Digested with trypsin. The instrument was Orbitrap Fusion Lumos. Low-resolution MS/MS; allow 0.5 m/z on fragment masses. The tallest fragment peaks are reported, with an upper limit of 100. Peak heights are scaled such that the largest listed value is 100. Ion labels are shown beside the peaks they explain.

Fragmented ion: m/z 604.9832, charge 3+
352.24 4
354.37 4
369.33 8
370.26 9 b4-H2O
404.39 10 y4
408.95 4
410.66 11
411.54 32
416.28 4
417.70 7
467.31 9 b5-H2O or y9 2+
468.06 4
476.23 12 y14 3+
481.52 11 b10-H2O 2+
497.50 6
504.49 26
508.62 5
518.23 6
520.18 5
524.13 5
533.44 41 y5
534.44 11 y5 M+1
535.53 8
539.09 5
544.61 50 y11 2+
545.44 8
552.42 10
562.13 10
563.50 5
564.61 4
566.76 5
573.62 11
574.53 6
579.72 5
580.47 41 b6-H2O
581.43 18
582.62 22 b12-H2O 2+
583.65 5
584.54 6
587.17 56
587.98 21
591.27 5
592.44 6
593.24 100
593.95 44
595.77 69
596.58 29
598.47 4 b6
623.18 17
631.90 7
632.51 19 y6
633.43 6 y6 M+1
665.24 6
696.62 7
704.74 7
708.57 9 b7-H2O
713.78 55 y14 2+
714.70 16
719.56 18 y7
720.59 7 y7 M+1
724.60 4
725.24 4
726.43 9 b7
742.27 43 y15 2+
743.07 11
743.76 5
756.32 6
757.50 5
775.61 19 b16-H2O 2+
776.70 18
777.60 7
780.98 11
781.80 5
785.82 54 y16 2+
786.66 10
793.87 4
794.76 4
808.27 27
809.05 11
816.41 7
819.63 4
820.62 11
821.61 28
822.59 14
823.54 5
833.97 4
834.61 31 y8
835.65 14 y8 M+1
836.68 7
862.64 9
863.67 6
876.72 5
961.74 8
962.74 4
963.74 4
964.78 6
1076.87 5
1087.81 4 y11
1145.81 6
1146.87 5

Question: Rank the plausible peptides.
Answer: ENSGPLKPGVDSVEGTVK (near certain, 99%)

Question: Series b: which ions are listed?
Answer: b6 and b7.

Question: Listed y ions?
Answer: y4, y5, y6, y7, y8, y11, y14, y15 and y16.